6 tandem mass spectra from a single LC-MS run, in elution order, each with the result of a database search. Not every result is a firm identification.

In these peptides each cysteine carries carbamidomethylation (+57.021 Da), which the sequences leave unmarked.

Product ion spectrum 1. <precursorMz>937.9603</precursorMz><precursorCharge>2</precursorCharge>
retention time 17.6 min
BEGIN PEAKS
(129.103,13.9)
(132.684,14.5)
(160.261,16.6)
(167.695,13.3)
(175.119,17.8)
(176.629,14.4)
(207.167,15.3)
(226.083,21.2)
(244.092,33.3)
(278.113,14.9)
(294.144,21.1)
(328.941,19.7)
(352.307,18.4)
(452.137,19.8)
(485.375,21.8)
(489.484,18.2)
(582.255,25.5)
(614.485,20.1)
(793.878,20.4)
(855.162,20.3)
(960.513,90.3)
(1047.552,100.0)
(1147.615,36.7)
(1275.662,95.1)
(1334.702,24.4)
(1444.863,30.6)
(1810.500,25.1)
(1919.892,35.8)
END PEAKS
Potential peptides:
- ENENLEVSPFEVELAR (confidence 90%)
Calculated monoisotopic mass: 1873.9058 Da
Precursor error: +0.1 ppm
Share of listed intensity explained: 47%
Source protein: Carbamoyl phosphate synthase large chain (carB, O25577)
Order not fixed by the main ion series: E1-N2, E3-L5, E6-V7, P9-A15
Fragment assignments:
* 175.119 = y1
* 226.083 = b2-H2O
* 244.092 = b2
* 582.255 = b5-H2O
* 960.513 = y8
* 1047.552 = y9
* 1275.662 = y11

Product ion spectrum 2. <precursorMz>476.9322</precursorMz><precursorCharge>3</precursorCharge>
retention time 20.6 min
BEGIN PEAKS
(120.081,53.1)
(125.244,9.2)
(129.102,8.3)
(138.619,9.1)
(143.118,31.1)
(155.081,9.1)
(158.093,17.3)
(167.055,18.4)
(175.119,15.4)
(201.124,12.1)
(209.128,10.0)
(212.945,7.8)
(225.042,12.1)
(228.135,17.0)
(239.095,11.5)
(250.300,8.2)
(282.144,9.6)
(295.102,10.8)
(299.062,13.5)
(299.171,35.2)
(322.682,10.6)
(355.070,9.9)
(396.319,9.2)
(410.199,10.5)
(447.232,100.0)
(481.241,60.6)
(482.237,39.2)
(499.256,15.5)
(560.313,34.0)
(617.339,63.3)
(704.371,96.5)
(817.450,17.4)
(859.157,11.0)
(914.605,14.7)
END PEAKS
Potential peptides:
- EALNALISGISNAR (confidence 99%)
Calculated monoisotopic mass: 1427.7732 Da
Precursor error: +1.1 ppm
Share of listed intensity explained: 66%
Source protein: phospholipase D (pld, A0A377RMW2)
Order not fixed by the main ion series: E1-A5, S11-A13
Fragment assignments:
* 158.093 = y1-NH3
* 175.119 = y1
* 201.124 = internal-IS
* 228.135 = internal-LN
* 299.171 = internal-ALN
* 410.199 = b4-H2O
* 447.232 = y4
* 481.241 = b5-H2O
* 482.237 = b5-NH3
* 499.256 = b5
* 560.313 = y5
* 617.339 = y6
* 704.371 = y7
* 817.450 = y8

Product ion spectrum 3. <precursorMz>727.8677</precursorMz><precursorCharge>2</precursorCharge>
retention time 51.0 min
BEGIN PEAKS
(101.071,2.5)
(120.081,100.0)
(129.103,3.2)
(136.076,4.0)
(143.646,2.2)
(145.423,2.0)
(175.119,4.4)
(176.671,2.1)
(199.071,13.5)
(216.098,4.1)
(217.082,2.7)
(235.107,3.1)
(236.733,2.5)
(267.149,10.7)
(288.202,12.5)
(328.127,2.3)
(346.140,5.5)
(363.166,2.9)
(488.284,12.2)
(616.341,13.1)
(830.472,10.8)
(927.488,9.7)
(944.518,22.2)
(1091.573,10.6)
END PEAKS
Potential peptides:
- ESFFNTLQAEIR (confidence 99%)
Calculated monoisotopic mass: 1453.7201 Da
Precursor error: +0.5 ppm
Share of listed intensity explained: 89%
Order not fixed by the main ion series: E1-S2, T6-L7, A9-E10
Fragment assignments:
* 101.071 = immonium Q
* 120.081 = immonium F
* 175.119 = y1
* 199.071 = b2-H2O
* 216.098 = internal-NT
* 217.082 = b2
* 235.107 = internal-SF
* 288.202 = y2
* 346.140 = b3-H2O
* 363.166 = internal-FNT
* 488.284 = y4
* 616.341 = y5
* 830.472 = y7
* 927.488 = y8-NH3
* 944.518 = y8
* 1091.573 = y9

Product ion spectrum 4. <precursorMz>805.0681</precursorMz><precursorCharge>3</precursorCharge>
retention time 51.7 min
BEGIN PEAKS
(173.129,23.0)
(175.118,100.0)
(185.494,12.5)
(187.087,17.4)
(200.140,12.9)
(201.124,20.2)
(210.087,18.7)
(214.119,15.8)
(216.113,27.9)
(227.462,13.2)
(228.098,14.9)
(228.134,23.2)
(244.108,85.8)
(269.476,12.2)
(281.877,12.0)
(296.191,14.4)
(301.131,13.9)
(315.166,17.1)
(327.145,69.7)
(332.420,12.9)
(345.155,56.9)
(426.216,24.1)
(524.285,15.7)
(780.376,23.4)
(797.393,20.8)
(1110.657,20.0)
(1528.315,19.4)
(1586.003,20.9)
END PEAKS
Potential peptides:
- GWTVNLGGVLGGQVYDSTRYDR (confidence 60%)
Fragment assignments:
* 173.129 = internal-TV-CO
* 175.118 = y1
* 200.140 = internal-NL-CO
* 201.124 = internal-TV
* 214.119 = internal-VN
* 216.113 = a2
* 228.134 = internal-NL
* 244.108 = b2
* 315.166 = internal-TVN
* 327.145 = b3-H2O
* 345.155 = b3
* 426.216 = b4-H2O
* 780.376 = y6-NH3
* 797.393 = y6

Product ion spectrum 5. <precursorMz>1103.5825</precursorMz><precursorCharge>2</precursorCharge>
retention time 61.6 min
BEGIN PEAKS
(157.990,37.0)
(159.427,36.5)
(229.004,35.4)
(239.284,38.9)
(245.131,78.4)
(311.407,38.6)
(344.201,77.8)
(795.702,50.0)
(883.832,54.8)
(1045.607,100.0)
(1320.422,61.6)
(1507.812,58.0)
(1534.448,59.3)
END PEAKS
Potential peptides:
- MLVVGAESTICPVGIGGFASIK (confidence 60%)
Fragment assignments:
* 245.131 = b2
* 344.201 = b3
* 1045.607 = y11

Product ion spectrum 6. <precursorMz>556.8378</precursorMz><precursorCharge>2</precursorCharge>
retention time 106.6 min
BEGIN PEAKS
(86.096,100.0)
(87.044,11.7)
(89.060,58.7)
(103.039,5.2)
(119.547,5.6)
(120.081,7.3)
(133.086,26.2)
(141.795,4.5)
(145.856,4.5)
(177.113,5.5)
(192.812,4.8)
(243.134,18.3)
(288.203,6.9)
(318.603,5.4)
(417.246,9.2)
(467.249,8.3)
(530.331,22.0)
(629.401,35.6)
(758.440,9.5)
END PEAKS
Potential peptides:
- QLLEVIEIR (confidence 99%)
Calculated monoisotopic mass: 1111.6601 Da
Precursor error: +0.8 ppm
Share of listed intensity explained: 60%
Order not fixed by the main ion series: Q1-L3, I8-R9
Fragment assignments:
* 86.096 = immonium L/I
* 243.134 = internal-LE
* 288.203 = y2
* 417.246 = y3
* 467.249 = b4-NH3
* 530.331 = y4
* 629.401 = y5
* 758.440 = y6

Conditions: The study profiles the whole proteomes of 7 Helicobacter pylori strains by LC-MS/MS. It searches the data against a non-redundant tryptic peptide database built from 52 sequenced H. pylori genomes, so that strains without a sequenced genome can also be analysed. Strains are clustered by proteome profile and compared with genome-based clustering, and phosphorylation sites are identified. Sample details: organism: Helicobacter pylori. Protein cleavage by trypsin.